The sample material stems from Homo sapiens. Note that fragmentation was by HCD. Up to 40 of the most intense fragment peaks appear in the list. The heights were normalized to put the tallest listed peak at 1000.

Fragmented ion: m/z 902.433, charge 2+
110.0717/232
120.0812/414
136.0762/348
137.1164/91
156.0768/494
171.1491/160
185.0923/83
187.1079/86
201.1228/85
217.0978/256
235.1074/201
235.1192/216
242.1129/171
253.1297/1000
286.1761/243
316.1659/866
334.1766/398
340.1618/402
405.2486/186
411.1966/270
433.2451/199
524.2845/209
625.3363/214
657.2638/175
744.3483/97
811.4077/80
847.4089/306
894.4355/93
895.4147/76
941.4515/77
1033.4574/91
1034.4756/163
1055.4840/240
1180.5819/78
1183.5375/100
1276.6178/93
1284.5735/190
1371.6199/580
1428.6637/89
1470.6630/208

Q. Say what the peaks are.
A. [(156.08, "y_1"), (253.13, "y_2"), (340.16, "y_3"), (411.20, "y_4"), (524.28, "y_5"), (625.34, "y_6"), (811.41, "y_7"), (1055.48, "y_9"), (1183.54, "y_10"), (1284.57, "y_11"), (1371.62, "y_12"), (235.11, "b_2"), (334.18, "b_3"), (433.25, "b_4"), (235.12, "y_2-H2O"), (217.10, "b_2-H2O"), (316.17, "b_3-H2O"), (405.25, "a_4"), (185.09, "internal SP"), (187.11, "internal SV"), (286.18, "internal SVV"), (110.07, "Imm-H"), (120.08, "Imm-F")]

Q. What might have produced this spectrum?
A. FSVVSTQDEWTLASPH
Confidence: 0.99

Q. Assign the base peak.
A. The signal at m/z 253.1297 is annotated y_2: the last 2 residues (PH), charge 1+.

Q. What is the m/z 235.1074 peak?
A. m/z 235.1074, ion b_2, the first 2 residues (FS), charge 1+.

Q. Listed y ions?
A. y1, y2, y3, y4, y5, y6, y7, y9, y10, y11 and y12.

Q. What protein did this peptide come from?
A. Serine/threonine-protein kinase WNK2 (WNK2, Q9Y3S1), residues 1785 to 1800.